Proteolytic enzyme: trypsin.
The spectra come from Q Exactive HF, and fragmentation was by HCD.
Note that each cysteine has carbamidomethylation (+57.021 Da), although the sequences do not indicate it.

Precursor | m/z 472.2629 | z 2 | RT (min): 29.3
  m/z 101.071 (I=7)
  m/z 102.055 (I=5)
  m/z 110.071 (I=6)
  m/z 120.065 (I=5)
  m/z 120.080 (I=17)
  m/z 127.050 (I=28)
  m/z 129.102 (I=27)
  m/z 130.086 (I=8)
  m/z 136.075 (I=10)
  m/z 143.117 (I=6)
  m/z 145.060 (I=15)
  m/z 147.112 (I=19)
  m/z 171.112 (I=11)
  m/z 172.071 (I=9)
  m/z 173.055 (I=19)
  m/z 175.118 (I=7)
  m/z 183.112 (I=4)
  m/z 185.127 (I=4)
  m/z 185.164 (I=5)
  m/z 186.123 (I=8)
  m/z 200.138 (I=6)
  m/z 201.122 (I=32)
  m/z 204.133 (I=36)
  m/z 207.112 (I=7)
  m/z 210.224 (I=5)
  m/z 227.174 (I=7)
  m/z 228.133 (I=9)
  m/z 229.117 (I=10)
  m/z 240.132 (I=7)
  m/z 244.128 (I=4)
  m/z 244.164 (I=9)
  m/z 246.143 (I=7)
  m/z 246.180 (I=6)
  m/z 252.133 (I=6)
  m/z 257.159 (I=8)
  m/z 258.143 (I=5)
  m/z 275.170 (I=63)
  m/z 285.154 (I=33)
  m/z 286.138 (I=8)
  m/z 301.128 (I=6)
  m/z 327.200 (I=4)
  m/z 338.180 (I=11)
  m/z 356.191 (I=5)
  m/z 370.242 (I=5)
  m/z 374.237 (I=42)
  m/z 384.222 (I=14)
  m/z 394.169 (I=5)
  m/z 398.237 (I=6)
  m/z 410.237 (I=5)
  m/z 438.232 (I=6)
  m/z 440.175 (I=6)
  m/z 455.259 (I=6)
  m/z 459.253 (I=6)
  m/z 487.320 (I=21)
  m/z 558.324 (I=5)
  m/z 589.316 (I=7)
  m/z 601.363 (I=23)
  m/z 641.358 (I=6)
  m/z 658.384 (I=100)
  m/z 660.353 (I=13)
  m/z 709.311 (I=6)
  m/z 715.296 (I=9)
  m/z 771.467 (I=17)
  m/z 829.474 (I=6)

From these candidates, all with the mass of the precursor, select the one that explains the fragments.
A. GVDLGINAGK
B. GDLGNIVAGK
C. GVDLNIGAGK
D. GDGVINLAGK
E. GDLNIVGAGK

B, that is, GDLGNIVAGK.

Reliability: 0.99
Fragment matches:
129.10  y1-H2O
130.09  y1-NH3
143.12  LG-CO internal
145.06  a2
147.11  y1
171.11  LG internal
172.07  GN internal
173.06  b2
186.12  y2-H2O
200.14  NI-CO internal
201.12  DL-CO internal
204.13  y2
228.13  NI internal
229.12  DL internal
244.16  y5++
257.16  y3-H2O
258.14  a3
275.17  y3
285.15  LGN internal
286.14  b3
327.20  NIV internal
374.24  y4
384.22  GNIV internal
398.24  LGNI internal
440.18  b5-NH3
487.32  y5
601.36  y6
641.36  y7-NH3
658.38  y7
771.47  y8